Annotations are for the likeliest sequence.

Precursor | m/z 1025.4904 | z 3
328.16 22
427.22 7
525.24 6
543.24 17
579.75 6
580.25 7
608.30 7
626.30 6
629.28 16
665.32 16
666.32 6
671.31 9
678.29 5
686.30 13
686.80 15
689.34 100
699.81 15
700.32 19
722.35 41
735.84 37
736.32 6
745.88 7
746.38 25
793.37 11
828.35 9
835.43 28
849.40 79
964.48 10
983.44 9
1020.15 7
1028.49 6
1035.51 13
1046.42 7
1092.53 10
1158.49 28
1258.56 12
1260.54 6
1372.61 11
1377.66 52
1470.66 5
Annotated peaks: 608.30 [y6], 665.32 [y7 +G], 722.35 [y8 +G], 835.43 [y9 +I], 964.48 [y10 +E], 1035.51 [y11 +A], 1092.53 [y12 +G], 1377.66 [y15 +PTS], 689.34 [y15 2+], 745.88 [y16 2+ +I], 626.30 [b6], 828.35 [b8 +SD], 1158.49 [b11 +C(+57.02)GI], 1470.66 [b14 +VNV], 328.16 [int. NVN], 543.24 [int. PTSGAE]
Sequences that fit: {"WIGPN(+0.98)GSDC(+57.02)GIVNVNIPTSGAEIGGAFGGEK": 0.80}
Observed mass: 3073.449 Da

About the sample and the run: The sample analysed here came from Adineta vaga. Sample conditions: material: whole animal soluble protein extract. Peptides were generated by digestion with trypsin. The instrument was timsTOF Pro.